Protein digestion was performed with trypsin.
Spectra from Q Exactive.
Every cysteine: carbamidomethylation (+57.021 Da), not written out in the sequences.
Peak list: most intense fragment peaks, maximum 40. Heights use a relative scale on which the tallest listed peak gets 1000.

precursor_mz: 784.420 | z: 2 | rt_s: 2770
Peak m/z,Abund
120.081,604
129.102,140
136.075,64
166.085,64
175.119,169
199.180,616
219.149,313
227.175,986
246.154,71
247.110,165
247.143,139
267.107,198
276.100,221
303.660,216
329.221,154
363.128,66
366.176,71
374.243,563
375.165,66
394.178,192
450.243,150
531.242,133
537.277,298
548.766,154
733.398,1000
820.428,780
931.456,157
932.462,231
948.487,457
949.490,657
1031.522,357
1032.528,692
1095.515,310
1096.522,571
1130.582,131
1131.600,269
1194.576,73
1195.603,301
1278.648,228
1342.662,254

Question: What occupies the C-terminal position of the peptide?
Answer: That is arginine (R).

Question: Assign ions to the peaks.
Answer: 120.081 immonium F, 175.119 y1, 199.180 a2, 219.149 internal FV-CO, 227.175 b2, 246.154 y2, 247.110 internal VM(ox), 247.143 internal FV, 276.100 internal M(ox)Q, 374.243 b3, 394.178 internal FVM(ox), 450.243 y4, 537.277 y5, 733.398 y7, 820.428 y8, 931.456 y9-NH3, 948.487 y9, 1031.522 y10-CH4SO, 1095.515 y10

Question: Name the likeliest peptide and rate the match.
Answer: {"LLFVM(ox)QSPVSGFAR": "99%"}

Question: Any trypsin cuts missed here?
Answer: No site was missed.

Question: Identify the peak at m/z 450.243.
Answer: The peak at m/z 450.243 comes from y4, that is, the last 4 residues (GFAR), charge 1+.